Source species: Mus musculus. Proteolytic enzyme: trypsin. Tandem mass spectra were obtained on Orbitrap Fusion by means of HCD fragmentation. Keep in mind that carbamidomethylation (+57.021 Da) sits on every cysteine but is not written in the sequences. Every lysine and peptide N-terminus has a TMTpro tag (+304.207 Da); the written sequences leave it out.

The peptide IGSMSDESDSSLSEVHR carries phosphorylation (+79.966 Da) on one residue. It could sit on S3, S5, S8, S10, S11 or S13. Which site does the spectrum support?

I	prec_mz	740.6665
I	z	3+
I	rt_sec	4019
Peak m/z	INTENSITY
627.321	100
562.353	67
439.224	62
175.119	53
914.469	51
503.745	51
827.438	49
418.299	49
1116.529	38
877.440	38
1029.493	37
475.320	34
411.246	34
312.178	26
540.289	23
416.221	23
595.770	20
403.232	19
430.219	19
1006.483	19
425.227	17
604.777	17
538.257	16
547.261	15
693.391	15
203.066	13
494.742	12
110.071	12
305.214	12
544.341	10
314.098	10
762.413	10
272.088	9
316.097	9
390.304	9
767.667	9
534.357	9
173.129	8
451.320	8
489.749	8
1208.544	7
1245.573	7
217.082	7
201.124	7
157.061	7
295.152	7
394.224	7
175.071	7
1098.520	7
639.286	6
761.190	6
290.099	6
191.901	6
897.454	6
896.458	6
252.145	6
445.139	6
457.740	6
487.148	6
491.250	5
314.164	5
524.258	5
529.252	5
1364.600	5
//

S5 fits b3+ at 562.353 and b4+ at 693.391; the alternative, S3, fails to. A fit to y10+ at 1116.529 and y11+ at 1245.573 is obtained with S5 and not with S8. y8+ at 914.469, y9+ at 1029.493 and y10+ at 1116.529 can be matched with the modification on S5, but not with it on S10. Site = S5; peptide = IGSMS[+79.9663]DESDSSLSEVHR.

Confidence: very high
What each peak is: 110.071 (immonium H), 157.061 (int SS-H2O), 173.129 (int SL-CO), 175.071 (int SS), 175.119 (y1+), 201.124 (int SL), 203.066 (int SD), 217.082 (int ES), 272.088 (int SDS-H2O), 290.099 (int SDS), 295.152 (y2-NH3+), 305.214 (cleaved tag), 312.178 (y2+), 314.164 (y5++), 390.304 (a1+), 394.224 (y3-NH3+), 411.246 (y3+), 418.299 (b1+), 457.740 (y8++), 475.320 (b2+), 534.357 (a3+), 540.289 (y4+), 544.341 (b3-H2O+), 562.353 (b3+), 627.321 (y5+), 693.391 (b4+), 762.413 (b5-H3PO4+), 827.438 (y7+), 877.440 (b6-H3PO4+), 896.458 (y8-H2O+), 897.454 (y8-H2O+ isotope), 914.469 (y8+), 1006.483 (b7-H3PO4+), 1029.493 (y9+), 1098.520 (y10-H2O+), 1116.529 (y10+), 1208.544 (b9-H3PO4+), 1245.573 (y11+)